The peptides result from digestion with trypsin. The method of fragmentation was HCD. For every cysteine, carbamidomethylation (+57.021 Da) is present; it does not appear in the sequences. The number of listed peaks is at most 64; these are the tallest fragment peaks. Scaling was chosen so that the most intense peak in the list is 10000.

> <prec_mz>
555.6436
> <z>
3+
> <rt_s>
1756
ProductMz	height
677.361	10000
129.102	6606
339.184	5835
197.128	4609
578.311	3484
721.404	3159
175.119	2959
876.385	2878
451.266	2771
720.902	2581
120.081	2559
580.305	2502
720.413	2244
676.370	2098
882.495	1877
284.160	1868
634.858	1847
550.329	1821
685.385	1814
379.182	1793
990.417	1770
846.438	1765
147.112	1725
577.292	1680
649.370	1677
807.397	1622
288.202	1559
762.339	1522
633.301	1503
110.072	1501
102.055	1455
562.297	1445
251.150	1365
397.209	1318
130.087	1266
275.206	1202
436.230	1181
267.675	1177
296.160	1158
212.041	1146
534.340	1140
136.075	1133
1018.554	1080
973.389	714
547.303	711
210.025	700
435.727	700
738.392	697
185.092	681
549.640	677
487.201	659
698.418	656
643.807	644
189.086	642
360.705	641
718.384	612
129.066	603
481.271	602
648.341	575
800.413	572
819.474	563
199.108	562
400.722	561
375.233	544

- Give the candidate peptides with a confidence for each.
  (-17.03)-QIATLHAQVADMKKK - 0.99

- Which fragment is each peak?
  110.072 imm. H
129.102 y1-H2O
130.087 y1-NH3
147.112 y1
197.128 a2
267.675 y4^2
275.206 y2
296.160 b3
360.705 y6^2
397.209 b4
436.230 int. HAQV
534.340 y4
549.640 precursor-H2O^3
578.311 y10^2
634.858 y11^2
649.370 y5
676.370 y12-H2O^2
685.385 y12^2
718.384 b7
720.413 y6
720.902 y13^2
721.404 y13^2 13C
819.474 y7
846.438 b8
1018.554 y9

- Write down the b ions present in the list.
  b3, b4, b7 and b8.

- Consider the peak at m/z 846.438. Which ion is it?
  The signal at m/z 846.438 corresponds to b8, namely the first 8 residues (QIATLHAQ), charge 1+.

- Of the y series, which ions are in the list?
  y1, y2, y4, y5, y6, y7, y9, y10, y11, y12 and y13.

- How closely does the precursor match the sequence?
  The computed m/z is 555.6433; the error is therefore +0.6 ppm.